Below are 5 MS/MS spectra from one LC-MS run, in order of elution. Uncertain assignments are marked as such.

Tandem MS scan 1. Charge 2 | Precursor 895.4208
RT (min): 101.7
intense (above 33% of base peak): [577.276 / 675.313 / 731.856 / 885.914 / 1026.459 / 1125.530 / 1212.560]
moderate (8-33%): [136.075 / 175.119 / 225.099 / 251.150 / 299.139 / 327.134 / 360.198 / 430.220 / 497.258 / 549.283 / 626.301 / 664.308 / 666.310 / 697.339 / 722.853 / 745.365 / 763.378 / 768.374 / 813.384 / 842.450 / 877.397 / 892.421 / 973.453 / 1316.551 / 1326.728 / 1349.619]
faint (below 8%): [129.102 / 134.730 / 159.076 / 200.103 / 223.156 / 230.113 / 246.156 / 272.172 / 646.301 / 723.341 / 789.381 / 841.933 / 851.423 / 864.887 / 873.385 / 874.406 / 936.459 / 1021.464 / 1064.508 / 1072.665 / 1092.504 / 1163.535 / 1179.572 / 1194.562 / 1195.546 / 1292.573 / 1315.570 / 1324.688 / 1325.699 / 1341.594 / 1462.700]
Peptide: YYLHSLDEAAEHNAR selected as M+1
Match probability: 99%
Mods: none; Calculated monoisotopic mass: 1787.8227 Da; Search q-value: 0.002
Fragment matches:
  1212.560 y11
  675.313 y12 2+
  731.856 y13 2+
  1125.530 y10
  885.914 parent-H2O 2+
  577.276 b4
  327.134 b2
  1349.619 y12
  664.308 b5
  768.374 y7
  549.283 a4
  497.258 y4
  299.139 a2
  175.119 y1
  666.310 y12-H2O 2+
  697.339 y6
  813.384 y14 2+
  251.150 int LH
  892.421 b7
  225.099 int HS
  722.853 y13-H2O 2+
  626.301 y5
  136.075 immonium Y
  360.198 y3
  223.156 int LH-CO
  723.341 y13-NH3 2+
  646.301 b5-H2O
  246.156 y2
  1462.700 y13
  1021.464 b8
  1292.573 b11
  1092.504 b9
  874.406 b7-H2O
  1163.535 b10
  1064.508 a9

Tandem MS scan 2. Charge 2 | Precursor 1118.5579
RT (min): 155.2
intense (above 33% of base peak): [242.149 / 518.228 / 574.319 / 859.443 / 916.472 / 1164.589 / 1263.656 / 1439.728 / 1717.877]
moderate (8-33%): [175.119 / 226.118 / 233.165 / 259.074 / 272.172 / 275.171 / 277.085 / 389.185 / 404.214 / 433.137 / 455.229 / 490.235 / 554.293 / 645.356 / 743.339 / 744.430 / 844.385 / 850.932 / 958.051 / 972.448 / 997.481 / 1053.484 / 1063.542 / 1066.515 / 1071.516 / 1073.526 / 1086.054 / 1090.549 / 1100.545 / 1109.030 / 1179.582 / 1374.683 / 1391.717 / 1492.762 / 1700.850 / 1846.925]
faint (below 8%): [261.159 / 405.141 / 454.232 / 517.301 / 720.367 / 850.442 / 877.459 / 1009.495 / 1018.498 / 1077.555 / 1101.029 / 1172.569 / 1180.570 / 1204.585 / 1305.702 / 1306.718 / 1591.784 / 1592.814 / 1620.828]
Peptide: LQM[Oxidation]EPQTQVTFGDVAGIEGAK selected as M+1
Match probability: 99%
Mods: oxidation on M3; Calculated monoisotopic mass: 2234.0889 Da; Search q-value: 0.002
Fragment matches:
  1717.877 y17
  1164.589 y12
  518.228 b4
  916.472 y10
  1263.656 y13
  242.149 b2
  574.319 y6
  1063.542 y11
  277.085 int M[Oxidation]E
  1492.762 y15
  404.214 y4
  389.185 b3
  645.356 y7
  1391.717 y14
  744.430 y8
  275.171 y3
  1071.516 b9
  1846.925 y18
  972.448 b8
  844.385 b7
  850.932 y17-NH3 2+
  1086.054 parent-CH4SO 2+
  1374.683 y14-NH3
  554.293 int PQTQV
  226.118 int PQ
  997.481 y19 2+
  743.339 b6
  455.229 int PQTQ
  490.235 a4
  259.074 int M[Oxidation]E-H2O
  850.442 y17-H2O 2+
  454.232 b4-CH4SO
  1620.828 y16
  405.141 int QM[Oxidation]E
  517.301 y5
  1172.569 b10

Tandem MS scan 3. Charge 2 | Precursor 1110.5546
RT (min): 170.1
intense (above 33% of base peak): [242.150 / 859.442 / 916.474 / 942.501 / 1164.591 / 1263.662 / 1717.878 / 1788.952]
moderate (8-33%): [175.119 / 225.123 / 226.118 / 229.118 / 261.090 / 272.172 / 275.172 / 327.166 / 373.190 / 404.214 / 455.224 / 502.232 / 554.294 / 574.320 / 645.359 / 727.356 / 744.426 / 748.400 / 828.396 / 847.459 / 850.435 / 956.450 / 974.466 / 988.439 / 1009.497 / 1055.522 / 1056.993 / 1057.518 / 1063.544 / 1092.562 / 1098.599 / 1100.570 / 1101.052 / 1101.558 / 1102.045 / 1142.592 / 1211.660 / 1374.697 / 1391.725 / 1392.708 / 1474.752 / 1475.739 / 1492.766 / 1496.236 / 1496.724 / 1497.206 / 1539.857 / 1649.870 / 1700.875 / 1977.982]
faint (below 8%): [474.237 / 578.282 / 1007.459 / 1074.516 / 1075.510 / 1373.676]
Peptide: LQMEPQTQVTFGDVAGIEGAK selected as M+1
Match probability: 99%
Mods: none; Calculated monoisotopic mass: 2218.0940 Da; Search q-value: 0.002
Fragment matches:
  859.442 y9
  1717.878 y17
  242.150 b2
  1164.591 y12
  916.474 y10
  1263.662 y13
  1063.544 y11
  502.232 b4
  1492.766 y15
  373.190 b3
  1391.725 y14
  744.426 y8
  226.118 int PQ
  1101.558 parent-H2O 2+ 13C
  404.214 y4
  850.435 y17-H2O 2+
  645.359 y7
  574.320 y6
  554.294 int PQTQV
  275.172 y3
  1055.522 b9
  1102.045 parent-H2O 2+ 13C2
  327.166 int PQT
  956.450 b8
  1392.708 y14 13C
  455.224 int PQTQ
  1101.052 parent-H2O 2+
  261.090 int ME
  1475.739 y15-H2O 13C
  225.123 b2-NH3
  1474.752 y15-H2O
  1374.697 y14-NH3
  1977.982 y19
  828.396 b7
  474.237 a4

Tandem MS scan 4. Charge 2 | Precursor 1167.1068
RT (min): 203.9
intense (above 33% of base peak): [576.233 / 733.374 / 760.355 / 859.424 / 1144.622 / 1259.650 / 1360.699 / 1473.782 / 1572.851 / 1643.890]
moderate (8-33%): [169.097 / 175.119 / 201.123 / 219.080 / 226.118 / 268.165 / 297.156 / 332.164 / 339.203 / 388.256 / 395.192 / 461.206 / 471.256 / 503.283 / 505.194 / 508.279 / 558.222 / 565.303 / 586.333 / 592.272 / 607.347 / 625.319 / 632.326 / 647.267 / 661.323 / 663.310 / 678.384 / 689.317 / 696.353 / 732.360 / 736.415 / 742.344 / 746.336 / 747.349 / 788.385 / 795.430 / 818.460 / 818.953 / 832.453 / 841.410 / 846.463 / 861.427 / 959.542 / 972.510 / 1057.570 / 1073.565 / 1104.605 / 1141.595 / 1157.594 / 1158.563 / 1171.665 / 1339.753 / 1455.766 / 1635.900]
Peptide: AM[Oxidation]LEDIAVLTN[Deamidated]GQLITEDAGLK selected as M+1
Match probability: 90%
Mods: oxidation on M2 and deamidation on N11; Calculated monoisotopic mass: 2331.1879 Da
Fragment matches:
  1473.782 y14
  1360.699 y13
  1259.650 y12
  1643.890 y16
  760.355 b7
  733.374 y7
  859.424 b8
  1572.851 y15
  1144.622 y11
  576.233 b5
  689.317 b6
  268.165 b3-CH4SO
  219.080 b2
  661.323 a6
  332.164 b3
  959.542 y9
  558.222 b5-H2O
  972.510 b9
  461.206 b4
  846.463 y8
  696.353 b7-CH4SO
  625.319 b6-CH4SO
  632.326 y6
  503.283 y5
  388.256 y4
  795.430 b8-CH4SO
  1057.570 y20 2+
  505.194 int M[Oxidation]LED
  742.344 b7-H2O
  1455.766 y14-H2O
  1157.594 parent-H2O 2+
  1073.565 b10
  841.410 b8-H2O
  732.360 a7

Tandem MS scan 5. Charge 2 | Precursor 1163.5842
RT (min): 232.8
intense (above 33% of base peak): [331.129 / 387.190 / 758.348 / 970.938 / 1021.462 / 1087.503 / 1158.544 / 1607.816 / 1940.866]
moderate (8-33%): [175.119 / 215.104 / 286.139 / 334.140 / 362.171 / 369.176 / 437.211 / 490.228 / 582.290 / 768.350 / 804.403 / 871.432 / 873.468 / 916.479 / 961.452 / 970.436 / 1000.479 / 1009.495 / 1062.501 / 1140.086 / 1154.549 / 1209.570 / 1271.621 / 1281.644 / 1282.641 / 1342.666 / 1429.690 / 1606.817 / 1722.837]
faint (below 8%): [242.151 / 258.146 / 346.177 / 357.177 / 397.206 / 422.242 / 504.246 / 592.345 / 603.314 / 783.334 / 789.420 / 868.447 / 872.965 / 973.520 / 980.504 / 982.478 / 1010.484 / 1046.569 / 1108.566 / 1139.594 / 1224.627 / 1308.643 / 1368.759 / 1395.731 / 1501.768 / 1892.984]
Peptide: DVFAGIDPDLGEQ[Deamidated]VEFGLFQK selected as M+1
Match probability: 45%
Competing matches: DVFAGIDPDLGEQVEFGLFQK selected as M+2 40%
Fragment matches (best match):
  1607.816 y14
  1722.837 y15
  490.228 b5
  362.171 b3
  1154.549 parent-NH3 2+
  334.140 int EFG
  1282.641 y11
  286.139 int GID
  215.104 b2
  804.403 y14 2+
  357.177 int AGID
  868.447 y7
  422.242 y3
  592.345 y5
  258.146 y2-NH3
  1892.984 y17
  603.314 b6
  982.478 y18 2+
  1395.731 y12
  242.151 int AGI

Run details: The proteins were cleaved with trypsin. MS/MS on Q Exactive, fragmentation by HCD.